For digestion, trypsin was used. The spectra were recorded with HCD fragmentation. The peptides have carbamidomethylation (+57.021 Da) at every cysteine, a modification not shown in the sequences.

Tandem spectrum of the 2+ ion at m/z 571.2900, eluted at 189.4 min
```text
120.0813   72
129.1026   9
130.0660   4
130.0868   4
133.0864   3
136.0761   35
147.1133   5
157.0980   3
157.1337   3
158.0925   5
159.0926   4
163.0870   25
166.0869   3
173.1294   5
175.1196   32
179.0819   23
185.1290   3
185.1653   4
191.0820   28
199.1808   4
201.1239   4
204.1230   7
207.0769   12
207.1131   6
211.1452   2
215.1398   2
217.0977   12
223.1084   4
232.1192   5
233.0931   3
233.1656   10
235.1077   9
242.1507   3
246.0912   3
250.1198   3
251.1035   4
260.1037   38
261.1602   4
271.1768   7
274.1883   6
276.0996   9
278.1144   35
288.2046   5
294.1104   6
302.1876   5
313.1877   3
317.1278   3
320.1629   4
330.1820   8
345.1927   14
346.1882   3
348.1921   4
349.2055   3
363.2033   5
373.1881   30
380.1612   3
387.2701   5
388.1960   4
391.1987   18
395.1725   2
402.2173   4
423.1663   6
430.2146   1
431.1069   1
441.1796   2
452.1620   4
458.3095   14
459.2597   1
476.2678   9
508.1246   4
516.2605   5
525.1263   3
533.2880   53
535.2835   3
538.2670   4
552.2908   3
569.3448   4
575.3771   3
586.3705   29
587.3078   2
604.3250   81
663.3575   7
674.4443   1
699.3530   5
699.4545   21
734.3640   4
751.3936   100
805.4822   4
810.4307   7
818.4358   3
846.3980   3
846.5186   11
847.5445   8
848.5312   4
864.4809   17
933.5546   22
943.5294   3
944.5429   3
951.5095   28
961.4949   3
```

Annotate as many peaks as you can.
175.12 y1
288.20 y2
476.27 y4
533.29 y5
604.33 y6
751.39 y7
864.48 y8
951.51 y9
191.08 b1
278.11 b2
391.20 b3
538.27 b4
158.09 y1-NH3
271.18 y2-NH3
402.22 y3-NH3
516.26 y5-NH3
734.36 y7-NH3
260.10 b2-H2O
373.19 b3-H2O
163.09 a1
250.12 a2
363.20 a3
173.13 int(SL-CO)
201.12 int(SL)
233.17 int(LF-CO)
246.09 int(GGM)
261.16 int(LF)
317.13 int(AGGM)
330.18 int(SLF-H2O)
348.19 int(SLF)
120.08 F immonium

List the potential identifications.
(+43.01)-FSLFAGGMLR (0.90)

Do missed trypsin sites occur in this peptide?
No.

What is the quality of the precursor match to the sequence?
Calculated m/z 571.2948 implies an error of -8.4 ppm.

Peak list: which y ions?
y1, y2, y4, y5, y6, y7, y8 and y9.